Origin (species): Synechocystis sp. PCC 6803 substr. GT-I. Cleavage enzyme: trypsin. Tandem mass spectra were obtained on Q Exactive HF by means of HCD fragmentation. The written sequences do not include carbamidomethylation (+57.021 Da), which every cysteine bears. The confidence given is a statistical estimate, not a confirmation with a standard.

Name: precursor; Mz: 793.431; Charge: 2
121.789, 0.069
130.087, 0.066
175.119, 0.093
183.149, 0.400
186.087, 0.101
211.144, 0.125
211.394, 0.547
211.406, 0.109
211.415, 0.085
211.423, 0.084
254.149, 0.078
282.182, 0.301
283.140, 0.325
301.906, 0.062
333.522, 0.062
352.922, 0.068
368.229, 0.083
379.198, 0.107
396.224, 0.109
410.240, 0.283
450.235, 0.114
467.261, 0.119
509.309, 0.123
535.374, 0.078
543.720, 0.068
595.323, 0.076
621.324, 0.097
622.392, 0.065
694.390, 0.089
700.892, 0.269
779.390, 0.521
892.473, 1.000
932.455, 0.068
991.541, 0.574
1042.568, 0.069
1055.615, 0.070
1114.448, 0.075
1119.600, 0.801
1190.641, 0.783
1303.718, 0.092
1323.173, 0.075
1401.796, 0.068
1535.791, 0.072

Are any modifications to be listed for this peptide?
No modifications to list.

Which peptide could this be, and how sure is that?
ANPLAQVLSAAMMLR (confident)

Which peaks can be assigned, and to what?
[(175.12, "y1"), (183.15, "internal-PL-CO"), (186.09, "b2"), (211.14, "internal-PL"), (282.18, "internal-PLA"), (283.14, "b3"), (368.23, "a4"), (379.20, "b4-NH3"), (396.22, "b4"), (410.24, "internal-PLAQ"), (450.24, "b5-NH3"), (467.26, "b5"), (509.31, "internal-PLAQV"), (595.32, "b6"), (621.32, "y5"), (622.39, "internal-PLAQVL"), (694.39, "b7"), (700.89, "y13²⁺"), (779.39, "y7"), (892.47, "y8"), (991.54, "y9"), (1119.60, "y10"), (1190.64, "y11"), (1303.72, "y12")]

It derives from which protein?
3-isopropylmalate dehydrogenase (leuB, P73960), residues 295 to 309.